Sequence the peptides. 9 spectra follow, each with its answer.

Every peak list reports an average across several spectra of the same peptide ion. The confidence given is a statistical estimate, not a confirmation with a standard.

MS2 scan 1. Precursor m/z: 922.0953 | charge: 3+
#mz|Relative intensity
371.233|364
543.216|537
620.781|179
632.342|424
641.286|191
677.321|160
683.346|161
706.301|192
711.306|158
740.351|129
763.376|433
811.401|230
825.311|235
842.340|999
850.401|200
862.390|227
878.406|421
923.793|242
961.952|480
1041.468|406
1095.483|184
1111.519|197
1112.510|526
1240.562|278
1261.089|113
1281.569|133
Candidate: NMPEAPAMPGVAGGMIQAYDMGGFPVR, 0.90
PTMs: none
Interpreted peaks: {"371.233": "y3", "632.342": "y6", "763.376": "y7", "878.406": "y8", "1041.468": "y9", "1112.510": "y10", "1240.562": "y11", "620.781": "y11 2+", "677.321": "y12 2+", "961.952": "y19 2+", "1111.519": "y22 2+", "543.216": "b5", "711.306": "b7", "842.340": "b8", "1095.483": "b11", "825.311": "b8-NH3"}

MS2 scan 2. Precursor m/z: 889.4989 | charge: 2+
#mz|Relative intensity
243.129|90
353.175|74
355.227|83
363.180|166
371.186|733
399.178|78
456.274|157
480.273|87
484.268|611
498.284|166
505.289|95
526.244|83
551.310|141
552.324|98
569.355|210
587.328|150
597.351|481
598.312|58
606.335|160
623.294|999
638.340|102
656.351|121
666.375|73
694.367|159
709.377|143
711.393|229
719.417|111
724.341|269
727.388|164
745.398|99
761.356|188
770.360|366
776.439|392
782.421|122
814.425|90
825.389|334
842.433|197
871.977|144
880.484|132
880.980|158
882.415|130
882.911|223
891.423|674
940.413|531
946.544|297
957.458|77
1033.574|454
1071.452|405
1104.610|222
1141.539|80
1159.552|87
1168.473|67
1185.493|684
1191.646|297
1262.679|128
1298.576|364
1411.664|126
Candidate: LTISTASASGLGLTSTAVK, 0.99
PTMs: none
Interpreted peaks: {"505.289": "y5", "606.335": "y6", "719.417": "y7", "776.439": "y8", "946.544": "y10", "1033.574": "y11", "1104.610": "y12", "1191.646": "y13", "1262.679": "y14", "782.421": "y17 2+", "587.328": "b6", "745.398": "b8", "498.284": "b5-H2O", "656.351": "b7-H2O", "727.388": "b8-H2O", "814.425": "b9-H2O", "880.484": "precursor-H2O 2+", "880.980": "precursor-NH3 2+"}

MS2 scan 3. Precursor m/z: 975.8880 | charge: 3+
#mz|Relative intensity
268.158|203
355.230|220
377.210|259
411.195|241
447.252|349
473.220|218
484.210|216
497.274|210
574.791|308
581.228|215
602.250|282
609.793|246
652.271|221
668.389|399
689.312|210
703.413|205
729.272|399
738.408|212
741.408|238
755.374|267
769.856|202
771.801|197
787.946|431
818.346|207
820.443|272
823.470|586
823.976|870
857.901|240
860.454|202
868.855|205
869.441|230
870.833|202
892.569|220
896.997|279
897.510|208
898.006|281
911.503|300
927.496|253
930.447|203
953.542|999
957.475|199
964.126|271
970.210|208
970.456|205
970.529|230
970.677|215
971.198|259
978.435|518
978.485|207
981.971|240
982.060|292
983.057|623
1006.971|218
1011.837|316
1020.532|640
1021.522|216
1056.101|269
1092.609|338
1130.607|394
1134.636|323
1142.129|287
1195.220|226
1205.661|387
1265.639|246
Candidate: LQLAEIKHARLAMVAFLGFAVQAAATGK, 0.90
PTMs: none
Interpreted peaks: {"447.252": "y5", "1020.532": "y11", "355.230": "b3", "668.389": "b6", "738.408": "b13 2+", "787.946": "b14 2+", "823.470": "b15 2+", "896.997": "b16 2+", "953.542": "b17 2+", "982.060": "b18 2+", "970.210": "precursor-NH3 3+", "823.976": "b15 2+ isotope", "897.510": "b16 2+ isotope", "898.006": "b16 2+ 2nd isotope", "970.529": "precursor-NH3 3+ isotope", "1021.522": "y11 isotope"}

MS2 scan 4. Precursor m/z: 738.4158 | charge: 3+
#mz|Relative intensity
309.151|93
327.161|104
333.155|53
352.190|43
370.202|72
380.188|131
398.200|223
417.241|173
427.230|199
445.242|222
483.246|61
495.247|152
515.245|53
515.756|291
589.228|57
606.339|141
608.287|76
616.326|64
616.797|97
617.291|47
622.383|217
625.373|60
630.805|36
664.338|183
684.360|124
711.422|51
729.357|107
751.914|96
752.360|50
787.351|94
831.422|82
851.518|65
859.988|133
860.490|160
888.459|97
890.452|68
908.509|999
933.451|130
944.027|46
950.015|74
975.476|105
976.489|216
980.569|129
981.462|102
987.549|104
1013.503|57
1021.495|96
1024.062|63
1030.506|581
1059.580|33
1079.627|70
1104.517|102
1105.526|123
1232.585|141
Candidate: PAASAPPGPAFGLVETKPPLPAK, 0.99
PTMs: none
Interpreted peaks: {"622.383": "y6", "851.518": "y8", "980.569": "y9", "1079.627": "y10", "625.373": "y12 2+", "859.988": "y17 2+", "908.509": "y18 2+", "944.027": "y19 2+", "987.549": "y20 2+", "327.161": "b4", "398.200": "b5", "495.247": "b6", "1021.495": "b12", "950.015": "b20 2+", "309.151": "b4-H2O", "380.188": "b5-H2O", "370.202": "a5", "417.241": "internal-FGLV", "860.490": "y17 2+ isotope"}

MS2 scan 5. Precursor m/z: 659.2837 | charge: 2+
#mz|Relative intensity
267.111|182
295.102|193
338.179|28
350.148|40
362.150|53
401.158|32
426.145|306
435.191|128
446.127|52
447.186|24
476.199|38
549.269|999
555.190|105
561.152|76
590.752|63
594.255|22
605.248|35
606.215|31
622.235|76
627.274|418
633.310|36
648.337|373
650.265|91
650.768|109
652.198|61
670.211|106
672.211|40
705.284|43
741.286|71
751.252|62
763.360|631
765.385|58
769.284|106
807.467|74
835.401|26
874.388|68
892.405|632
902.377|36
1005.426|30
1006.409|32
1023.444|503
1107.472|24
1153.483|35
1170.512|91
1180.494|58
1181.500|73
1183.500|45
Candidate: M[+15.9949]FMEDVPNYR, 0.99
PTMs: oxidation on M1
Interpreted peaks: {"338.179": "y2", "549.269": "y4", "648.337": "y5", "763.360": "y6", "892.405": "y7", "1023.444": "y8", "1170.512": "y9", "295.102": "b2", "426.145": "b3", "555.190": "b4", "670.211": "b5", "769.284": "b6", "435.191": "y3-NH3", "874.388": "y7-H2O", "1005.426": "y8-H2O", "1006.409": "y8-NH3", "1153.483": "y9-NH3", "362.150": "b3-CH4SO", "606.215": "b5-CH4SO", "652.198": "b5-H2O", "705.284": "b6-CH4SO", "267.111": "a2", "741.286": "a6", "627.274": "precursor-CH4SO 2+", "650.265": "precursor-H2O 2+", "650.768": "precursor-NH3 2+"}

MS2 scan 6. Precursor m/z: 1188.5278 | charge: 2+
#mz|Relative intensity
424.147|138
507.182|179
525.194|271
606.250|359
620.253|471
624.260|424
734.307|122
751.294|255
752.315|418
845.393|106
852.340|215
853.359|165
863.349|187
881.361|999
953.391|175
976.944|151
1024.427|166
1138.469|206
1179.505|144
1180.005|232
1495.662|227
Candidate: MYETVQEPFLNATTMGSEGDR, 0.99
PTMs: none
Interpreted peaks: {"620.253": "y6", "751.294": "y7", "852.340": "y8", "953.391": "y9", "1024.427": "y10", "1138.469": "y11", "1495.662": "y14", "976.944": "y18 2+", "424.147": "b3", "525.194": "b4", "624.260": "b5", "752.315": "b6", "881.361": "b7", "507.182": "b4-H2O", "606.250": "b5-H2O", "734.307": "b6-H2O", "863.349": "b7-H2O", "853.359": "a7", "1179.505": "precursor-H2O 2+", "1180.005": "precursor-NH3 2+"}

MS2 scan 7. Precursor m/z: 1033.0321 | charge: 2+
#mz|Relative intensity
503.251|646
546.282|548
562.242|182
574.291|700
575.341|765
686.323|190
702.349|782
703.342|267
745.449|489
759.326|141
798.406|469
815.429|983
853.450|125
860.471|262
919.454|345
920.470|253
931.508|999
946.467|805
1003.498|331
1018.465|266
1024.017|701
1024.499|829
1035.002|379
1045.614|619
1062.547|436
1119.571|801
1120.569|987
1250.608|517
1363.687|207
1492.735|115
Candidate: NLQFAQLMGMADGLSLSLR, 0.99
PTMs: none
Interpreted peaks: {"575.341": "y5", "745.449": "y7", "860.471": "y8", "931.508": "y9", "1062.547": "y10", "1119.571": "y11", "1250.608": "y12", "1363.687": "y13", "919.454": "y17 2+", "503.251": "b4", "574.291": "b5", "702.349": "b6", "815.429": "b7", "946.467": "b8", "1003.498": "b9", "798.406": "b7-NH3", "1024.017": "precursor-H2O 2+", "1024.499": "precursor-NH3 2+", "703.342": "b6 isotope", "1120.569": "y11 isotope"}

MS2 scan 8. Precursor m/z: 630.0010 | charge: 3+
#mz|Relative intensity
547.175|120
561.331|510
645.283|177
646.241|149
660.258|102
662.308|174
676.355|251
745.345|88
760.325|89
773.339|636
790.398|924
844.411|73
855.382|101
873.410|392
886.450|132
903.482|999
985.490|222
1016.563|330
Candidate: LIEC[+57.0215]EQVILNDPFLGK, 0.90
PTMs: carbamidomethylation on C4
Interpreted peaks: {"561.331": "y5", "676.355": "y6", "790.398": "y7", "903.482": "y8", "1016.563": "y9", "645.283": "b5", "773.339": "b6", "985.490": "b8", "886.450": "y8-NH3", "855.382": "b7-NH3", "745.345": "a6", "547.175": "internal-EC[+57.0215]EQ"}

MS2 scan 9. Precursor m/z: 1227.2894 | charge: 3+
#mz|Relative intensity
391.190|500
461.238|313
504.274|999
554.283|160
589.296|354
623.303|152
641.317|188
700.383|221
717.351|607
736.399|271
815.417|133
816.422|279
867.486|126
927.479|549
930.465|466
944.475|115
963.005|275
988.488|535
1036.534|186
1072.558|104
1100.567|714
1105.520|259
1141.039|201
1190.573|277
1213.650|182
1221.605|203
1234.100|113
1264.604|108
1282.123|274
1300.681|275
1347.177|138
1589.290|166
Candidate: NYLIPVDGAGTYC[+57.0215]LAFAPTNAAVSIIGNVQQQGTR, 0.90
PTMs: carbamidomethylation on C13
Interpreted peaks: {"461.238": "y4", "589.296": "y5", "717.351": "y6", "816.422": "y7", "930.465": "y8", "1100.567": "y10", "1213.650": "y11", "1300.681": "y12", "927.479": "y18 2+", "963.005": "y19 2+", "1036.534": "y20 2+", "391.190": "b3", "504.274": "b4", "700.383": "b6", "815.417": "b7", "1264.604": "b12", "1221.605": "precursor-NH3 3+", "554.283": "internal-PTNAAV"}

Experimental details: Biological source: Zea mays. Note that fragmentation was by CID.